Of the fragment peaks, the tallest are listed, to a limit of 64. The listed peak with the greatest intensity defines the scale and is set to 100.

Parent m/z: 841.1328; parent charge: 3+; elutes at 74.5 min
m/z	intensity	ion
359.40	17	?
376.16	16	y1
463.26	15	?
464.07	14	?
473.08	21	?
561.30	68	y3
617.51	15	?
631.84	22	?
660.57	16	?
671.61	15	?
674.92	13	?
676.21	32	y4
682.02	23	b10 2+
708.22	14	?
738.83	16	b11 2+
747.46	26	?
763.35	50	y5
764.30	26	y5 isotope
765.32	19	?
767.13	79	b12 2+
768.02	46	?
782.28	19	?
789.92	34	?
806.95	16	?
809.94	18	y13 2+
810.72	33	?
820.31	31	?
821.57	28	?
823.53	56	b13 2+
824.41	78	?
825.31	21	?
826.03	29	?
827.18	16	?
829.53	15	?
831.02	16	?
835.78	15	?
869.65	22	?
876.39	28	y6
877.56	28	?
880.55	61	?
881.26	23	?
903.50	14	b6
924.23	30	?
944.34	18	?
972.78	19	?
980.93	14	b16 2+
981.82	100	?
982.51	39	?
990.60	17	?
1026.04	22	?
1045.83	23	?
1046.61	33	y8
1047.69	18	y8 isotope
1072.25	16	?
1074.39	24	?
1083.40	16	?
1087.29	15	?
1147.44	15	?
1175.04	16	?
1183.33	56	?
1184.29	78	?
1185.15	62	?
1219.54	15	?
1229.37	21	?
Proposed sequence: (tmt)-EFSGRPQMVTLGLLSDQGK(tmt)
Chance of being right: 0.99
Mods: a TMT 6/10/11-plex tag on the N-terminus and a TMT 6/10/11-plex tag on K19
Molecular formula: C105[13C]8H187N27[15N]2O33S
Calculated mass: 2520.3776 Da
Intensity explained: 27%
Backbone bonds with an ion: 9 of 18
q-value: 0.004
Precursor neutral mass: 2520.377 Da

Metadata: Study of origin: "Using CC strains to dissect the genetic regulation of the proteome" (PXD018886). Source organism: Mus musculus. Recorded for this sample: material: liver; strain: Collaborative Cross inbred strains (mixed); mixed: 10 Collaborative Cross mice of both sexes plus pooled reference channel. Proteolytic enzyme: trypsin. Instrument and fragmentation method: Orbitrap Fusion Lumos, CID. Fragment tolerance: 0.5 m/z.